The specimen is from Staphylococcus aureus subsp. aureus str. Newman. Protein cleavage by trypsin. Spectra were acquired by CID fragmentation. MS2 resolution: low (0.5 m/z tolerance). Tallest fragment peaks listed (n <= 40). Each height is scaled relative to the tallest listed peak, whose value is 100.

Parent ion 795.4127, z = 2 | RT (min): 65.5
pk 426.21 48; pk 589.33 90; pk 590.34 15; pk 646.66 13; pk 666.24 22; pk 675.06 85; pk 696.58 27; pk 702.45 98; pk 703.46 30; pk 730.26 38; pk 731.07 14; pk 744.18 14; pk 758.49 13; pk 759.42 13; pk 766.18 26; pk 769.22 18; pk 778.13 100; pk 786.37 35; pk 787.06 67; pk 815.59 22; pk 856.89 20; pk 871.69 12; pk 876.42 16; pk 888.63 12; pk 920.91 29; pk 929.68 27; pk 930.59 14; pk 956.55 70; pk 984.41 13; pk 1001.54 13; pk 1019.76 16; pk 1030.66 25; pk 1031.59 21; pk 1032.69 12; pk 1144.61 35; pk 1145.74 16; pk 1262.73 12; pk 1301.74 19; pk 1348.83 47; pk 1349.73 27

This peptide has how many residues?
Residue count: 13.

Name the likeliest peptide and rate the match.
LQGFNTNILYHNR (confidence 99%)

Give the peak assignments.
426.21 [y3], 589.33 [y4], 590.34 [y4 isotope], 646.66 [y10++], 675.06 [y11++], 702.45 [y5], 703.46 [y5 isotope], 758.49 [b7-NH3], 786.37 [p-H2O++], 815.59 [y6], 888.63 [b8], 929.68 [y7], 930.59 [y7 isotope], 1001.54 [b9], 1030.66 [y8], 1144.61 [y9], 1145.74 [y9 isotope], 1301.74 [b11], 1348.83 [y11], 1349.73 [y11 isotope]

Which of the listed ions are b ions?
b8, b9 and b11.

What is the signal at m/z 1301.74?
m/z 1301.74 is b11: the first 11 residues (LQGFNTNILYH), charge 1+.

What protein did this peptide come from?
D-isomer specific 2-hydroxyacid dehydrogenase (NWMN_0801, A0A0H3KBQ5), residues 165 to 177.

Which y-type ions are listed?
y3, y4, y5, y6, y7, y8, y9, y10 and y11.